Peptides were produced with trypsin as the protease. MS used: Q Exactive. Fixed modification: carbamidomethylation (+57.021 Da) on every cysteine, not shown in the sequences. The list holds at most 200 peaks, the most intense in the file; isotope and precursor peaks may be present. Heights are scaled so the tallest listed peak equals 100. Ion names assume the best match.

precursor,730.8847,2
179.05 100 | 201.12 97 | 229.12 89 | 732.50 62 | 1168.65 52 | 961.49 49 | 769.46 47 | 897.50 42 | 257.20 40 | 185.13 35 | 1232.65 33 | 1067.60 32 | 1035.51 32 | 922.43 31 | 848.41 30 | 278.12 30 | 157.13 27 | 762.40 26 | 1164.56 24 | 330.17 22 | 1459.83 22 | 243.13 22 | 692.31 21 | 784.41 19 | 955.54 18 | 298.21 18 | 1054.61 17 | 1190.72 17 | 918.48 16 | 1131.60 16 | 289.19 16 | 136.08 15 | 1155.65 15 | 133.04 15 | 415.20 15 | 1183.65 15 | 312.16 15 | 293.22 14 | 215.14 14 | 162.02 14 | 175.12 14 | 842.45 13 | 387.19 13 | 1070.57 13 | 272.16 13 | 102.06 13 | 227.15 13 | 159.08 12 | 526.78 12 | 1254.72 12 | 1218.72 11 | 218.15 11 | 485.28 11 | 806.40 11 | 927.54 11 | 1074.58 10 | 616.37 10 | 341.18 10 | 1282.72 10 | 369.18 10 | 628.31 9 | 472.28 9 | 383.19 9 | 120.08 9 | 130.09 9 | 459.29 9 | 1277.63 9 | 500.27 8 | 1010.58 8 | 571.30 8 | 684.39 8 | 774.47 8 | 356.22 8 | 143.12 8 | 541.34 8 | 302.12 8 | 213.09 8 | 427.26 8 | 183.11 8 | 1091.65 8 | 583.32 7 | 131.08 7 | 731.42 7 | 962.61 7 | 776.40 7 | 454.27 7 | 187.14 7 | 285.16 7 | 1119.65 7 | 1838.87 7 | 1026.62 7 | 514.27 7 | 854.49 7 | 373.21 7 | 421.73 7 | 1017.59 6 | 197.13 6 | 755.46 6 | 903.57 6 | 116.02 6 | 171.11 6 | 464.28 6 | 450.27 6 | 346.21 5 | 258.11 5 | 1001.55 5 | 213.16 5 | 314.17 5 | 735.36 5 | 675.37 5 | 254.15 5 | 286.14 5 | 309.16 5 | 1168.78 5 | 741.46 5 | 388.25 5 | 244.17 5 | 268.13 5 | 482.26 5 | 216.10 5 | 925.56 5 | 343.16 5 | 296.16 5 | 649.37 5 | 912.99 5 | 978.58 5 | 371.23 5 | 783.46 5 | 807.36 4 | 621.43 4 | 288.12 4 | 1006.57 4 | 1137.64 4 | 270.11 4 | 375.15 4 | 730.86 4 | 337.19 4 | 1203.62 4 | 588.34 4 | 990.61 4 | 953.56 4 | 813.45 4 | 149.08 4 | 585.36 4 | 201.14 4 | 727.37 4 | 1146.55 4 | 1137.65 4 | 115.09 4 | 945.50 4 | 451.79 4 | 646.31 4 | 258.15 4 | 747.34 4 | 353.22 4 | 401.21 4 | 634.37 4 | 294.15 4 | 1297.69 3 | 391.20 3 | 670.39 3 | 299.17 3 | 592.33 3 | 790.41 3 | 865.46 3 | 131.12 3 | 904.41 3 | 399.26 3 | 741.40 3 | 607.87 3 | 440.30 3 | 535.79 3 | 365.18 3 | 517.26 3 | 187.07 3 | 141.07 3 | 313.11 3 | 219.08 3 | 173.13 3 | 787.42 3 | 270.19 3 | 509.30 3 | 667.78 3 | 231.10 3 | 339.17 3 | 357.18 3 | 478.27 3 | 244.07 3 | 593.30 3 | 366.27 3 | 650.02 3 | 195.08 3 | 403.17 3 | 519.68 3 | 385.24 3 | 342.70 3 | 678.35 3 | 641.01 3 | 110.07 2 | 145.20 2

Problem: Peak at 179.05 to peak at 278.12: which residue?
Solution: The distance between the peaks is 99.07, which fits the residue mass of valine (V), 99.07.

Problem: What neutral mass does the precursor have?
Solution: Subtract 1.00728 from the m/z and multiply the result by 2: 1459.755 Da.

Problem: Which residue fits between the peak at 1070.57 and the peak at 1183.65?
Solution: Taking the difference yields 113.08, in agreement with leucine or isoleucine (L/I), residue mass 113.08.

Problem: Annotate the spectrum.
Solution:
| m/z | ion |
|---|---|
| 179.05 | y1 |
| 278.12 | y2 |
| 391.20 | y3 |
| 692.31 | y6 |
| 848.41 | y7 |
| 961.49 | y8 |
| 1074.58 | y9 |
| 1131.60 | y10 |
| 1232.65 | y11 |
| 229.12 | b2 |
| 330.17 | b3 |
| 500.27 | b5 |
| 769.46 | b7 |
| 1070.57 | b10 |
| 535.79 | b10++ |
| 1183.65 | b11 |
| 592.33 | b11++ |
| 1282.72 | b12 |
| 628.31 | y6-CH4SO |
| 784.41 | y7-CH4SO |
| 897.50 | y8-CH4SO |
| 1010.58 | y9-CH4SO |
| 1067.60 | y10-CH4SO |
| 1168.65 | y11-CH4SO |
| 1297.69 | y12-CH4SO |
| 312.16 | b3-H2O |
| 369.18 | b4-H2O |
| 482.26 | b5-H2O |
| 1006.57 | b10-CH4SO |
| 526.78 | b10-H2O++ |
| 1119.65 | b11-CH4SO |
| 583.32 | b11-H2O++ |
| 1218.72 | b12-CH4SO |
| 201.12 | a2 |
| 472.28 | a5 |
| 741.46 | a7 |
| 1155.65 | a11 |
| 1254.72 | a12 |
| 254.15 | int. TGI-H2O |
| 270.11 | int. ETG-H2O |
| 272.16 | int. TGI |
| 288.12 | int. ETG |
| 302.12 | int. PGM(+15.99) |
| 385.24 | int. TGII |
| 401.21 | int. ETGI |
| 415.20 | int. PGM(+15.99)L |
| 440.30 | int. GIIR |
| 514.27 | int. PGM(+15.99)LV |
| 102.06 | imm E |
| 133.04 | imm C(cam) |

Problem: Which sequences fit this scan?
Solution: VETGIIRPGM(+15.99)LVC [85%]; or VETGIIRP(+15.99)GMLVC [10%]
The peaks do not settle the modification site.

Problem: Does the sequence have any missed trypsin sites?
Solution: None were missed.

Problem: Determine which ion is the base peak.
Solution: mz=179.05; ion=y1; description=the last residue (C), charge 1+

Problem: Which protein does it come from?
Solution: Elongation factor 1-alpha (LOC112292582, A9SJB4, Physcomitrium patens), residues 255 to 267 (other genes whose proteins hold it: 4).